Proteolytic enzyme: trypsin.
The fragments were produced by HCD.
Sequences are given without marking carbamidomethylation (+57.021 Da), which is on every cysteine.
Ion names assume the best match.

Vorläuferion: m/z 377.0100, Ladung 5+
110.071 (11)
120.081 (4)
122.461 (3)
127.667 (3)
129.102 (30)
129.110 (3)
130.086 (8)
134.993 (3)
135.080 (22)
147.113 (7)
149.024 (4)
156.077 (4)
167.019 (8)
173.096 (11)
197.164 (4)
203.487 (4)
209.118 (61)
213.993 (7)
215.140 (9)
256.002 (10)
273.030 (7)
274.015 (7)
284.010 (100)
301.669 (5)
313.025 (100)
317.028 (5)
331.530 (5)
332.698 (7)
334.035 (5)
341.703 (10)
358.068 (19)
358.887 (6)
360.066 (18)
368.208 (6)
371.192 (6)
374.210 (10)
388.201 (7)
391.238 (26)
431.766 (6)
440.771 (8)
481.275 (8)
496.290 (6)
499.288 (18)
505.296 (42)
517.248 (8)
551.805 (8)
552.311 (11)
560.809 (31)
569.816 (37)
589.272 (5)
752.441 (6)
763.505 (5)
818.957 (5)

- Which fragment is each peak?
  110.071 [Imm-H], 129.102 [y1-H2O], 130.086 [y1-NH3], 147.113 [y1], 332.698 [y5-H2O^2], 341.703 [y5^2], 371.192 [internal-QEI], 388.201 [b3], 391.238 [y6^2], 431.766 [y7-H2O^2], 440.771 [y7^2], 496.290 [y8-H2O^2], 499.288 [internal-KQEI], 505.296 [y8^2], 517.248 [b4], 560.809 [y9-H2O^2], 569.816 [y9^2]

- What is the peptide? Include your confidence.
  MKQEILEEVVRELHK (90%)

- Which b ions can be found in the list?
  b3 and b4.

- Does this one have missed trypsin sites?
  Cleavage was missed after K2 and R11, for a total of 2.

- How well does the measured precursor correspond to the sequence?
  The m/z calculates to 377.0111, so the error is -2.8 ppm.

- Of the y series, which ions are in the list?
  y1, y5, y6, y7, y8 and y9.